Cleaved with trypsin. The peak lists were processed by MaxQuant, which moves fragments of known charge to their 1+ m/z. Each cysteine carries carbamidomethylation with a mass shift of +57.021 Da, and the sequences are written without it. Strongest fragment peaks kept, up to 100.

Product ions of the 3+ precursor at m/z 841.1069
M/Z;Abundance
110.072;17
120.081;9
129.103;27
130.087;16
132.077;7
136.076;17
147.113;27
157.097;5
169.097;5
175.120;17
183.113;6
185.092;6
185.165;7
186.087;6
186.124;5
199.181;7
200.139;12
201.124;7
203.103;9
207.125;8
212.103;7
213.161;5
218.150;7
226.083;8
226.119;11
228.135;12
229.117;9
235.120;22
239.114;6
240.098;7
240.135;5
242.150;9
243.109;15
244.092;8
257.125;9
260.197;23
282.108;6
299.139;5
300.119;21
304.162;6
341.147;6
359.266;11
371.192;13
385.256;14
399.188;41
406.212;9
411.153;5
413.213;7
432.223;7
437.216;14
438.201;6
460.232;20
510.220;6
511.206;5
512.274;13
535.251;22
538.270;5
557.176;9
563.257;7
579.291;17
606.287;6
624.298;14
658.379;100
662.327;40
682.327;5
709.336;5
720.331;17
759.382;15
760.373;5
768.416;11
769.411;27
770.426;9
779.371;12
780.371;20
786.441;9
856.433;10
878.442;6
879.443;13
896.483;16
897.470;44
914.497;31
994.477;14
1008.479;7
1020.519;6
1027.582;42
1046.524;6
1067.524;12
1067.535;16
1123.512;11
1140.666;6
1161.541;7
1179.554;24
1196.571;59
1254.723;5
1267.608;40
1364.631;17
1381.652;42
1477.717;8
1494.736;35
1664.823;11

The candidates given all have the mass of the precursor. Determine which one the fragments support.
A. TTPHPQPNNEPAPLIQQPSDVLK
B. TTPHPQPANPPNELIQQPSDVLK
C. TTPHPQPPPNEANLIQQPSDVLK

Select C (TTPHPQPPPNEANLIQQPSDVLK). Matched b and y ions: 14 for A, 14 for B and 18 for C.

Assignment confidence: almost certain, 99%
What each peak is: 110.072 immonium H | 129.103 y1-H2O | 130.087 y1-NH3 | 147.113 y1 | 185.092 b2-H2O | 185.165 int. VL-CO | 186.087 int. AN | 200.139 int. NL-CO | 203.103 b2 | 207.125 int. PH-CO | 212.103 int. PN | 213.161 int. VL | 226.083 int. NE-H2O | 226.119 int. PQ | 228.135 int. NL | 235.120 int. PH | 242.150 int. IQ | 244.092 int. NE | 257.125 int. QQ | 260.197 y2 | 282.108 int. PSD-H2O | 300.119 int. PSD | 341.147 int. PNE | 359.266 y3 | 371.192 b7-H2O 2+ | 399.188 int. PSDV | 406.212 int. PPPN | 437.216 b4 | 438.201 int. PPNE | 460.232 int. PHPQ | 512.274 int. PSDVL | 535.251 int. PPPNE | 606.287 int. PPPNEA | 658.379 y6 | 662.327 b6 | 682.327 b13-H2O 2+ | 759.382 b7 | 769.411 y7-NH3 | 786.441 y7 | 856.433 b8 | 896.483 y8-H2O | 897.470 y8-NH3 | 914.497 y8 | 1027.582 y9 | 1067.524 b10 | 1140.666 y10 | 1179.554 b11-NH3 | 1196.571 b11 | 1267.608 b12 | 1364.631 b13-NH3 | 1381.652 b13 | 1477.717 b14-NH3 | 1494.736 b14